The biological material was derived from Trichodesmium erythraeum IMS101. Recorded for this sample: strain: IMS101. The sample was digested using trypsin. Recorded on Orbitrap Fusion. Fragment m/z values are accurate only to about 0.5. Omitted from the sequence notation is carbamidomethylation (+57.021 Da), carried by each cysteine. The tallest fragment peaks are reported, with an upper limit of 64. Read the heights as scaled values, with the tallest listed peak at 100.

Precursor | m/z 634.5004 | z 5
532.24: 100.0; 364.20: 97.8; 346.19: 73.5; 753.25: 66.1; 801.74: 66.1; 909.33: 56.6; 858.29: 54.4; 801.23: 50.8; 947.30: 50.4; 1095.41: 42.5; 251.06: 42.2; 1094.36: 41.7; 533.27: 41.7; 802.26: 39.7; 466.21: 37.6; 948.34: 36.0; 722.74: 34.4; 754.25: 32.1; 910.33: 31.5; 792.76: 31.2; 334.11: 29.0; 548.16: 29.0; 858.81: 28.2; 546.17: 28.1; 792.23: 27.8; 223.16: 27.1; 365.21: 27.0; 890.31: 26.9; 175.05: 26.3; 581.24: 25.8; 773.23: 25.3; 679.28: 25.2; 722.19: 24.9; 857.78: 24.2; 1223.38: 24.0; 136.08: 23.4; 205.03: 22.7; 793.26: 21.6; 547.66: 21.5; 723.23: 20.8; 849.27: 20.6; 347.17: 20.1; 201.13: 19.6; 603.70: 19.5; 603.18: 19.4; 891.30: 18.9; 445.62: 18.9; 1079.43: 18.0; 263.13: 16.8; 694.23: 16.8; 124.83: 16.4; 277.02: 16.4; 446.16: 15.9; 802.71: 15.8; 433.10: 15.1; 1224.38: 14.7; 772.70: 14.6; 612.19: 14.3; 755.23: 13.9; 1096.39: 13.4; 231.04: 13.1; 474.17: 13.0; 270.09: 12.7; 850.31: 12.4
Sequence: HIIPAFDDLGM(ox)EVIGTGYEFGHGDDYKR (confidence 0.99)
Calculated monoisotopic mass: 3167.4659 Da
Share of listed intensity explained: 58%
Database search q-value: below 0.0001
Protein: Nitrogenase protein alpha chain (nifD, O84929)
Order taken from the database: H1-I2, L9-G10, M11-V13, G15-T16, G17-Y18, G23-D24, Y26-K27
Fragment annotation:
ion	m/z
y1	175.05
y3	466.21
y4	581.24
y6	753.25
y7	890.31
y7^2	445.62
y8	947.30
y8^2	474.17
y9	1094.36
y9^2	547.66
y10	1223.38
y10^2	612.19
y12^2	722.19
y14^2	801.74
y15^2	858.29
b2	251.06
b3	364.20
b4^2	231.04
b5	532.24
b6	679.28
b8	909.33
b10	1079.43
a2	223.16
y14-H2O^2 or y21^3	792.23
imm. Y	136.08
b3 M+1	365.21
b5 M+1	533.27
y6 M+1	754.25
b8 M+1	910.33
y8 M+1	948.34
y10 M+1	1224.38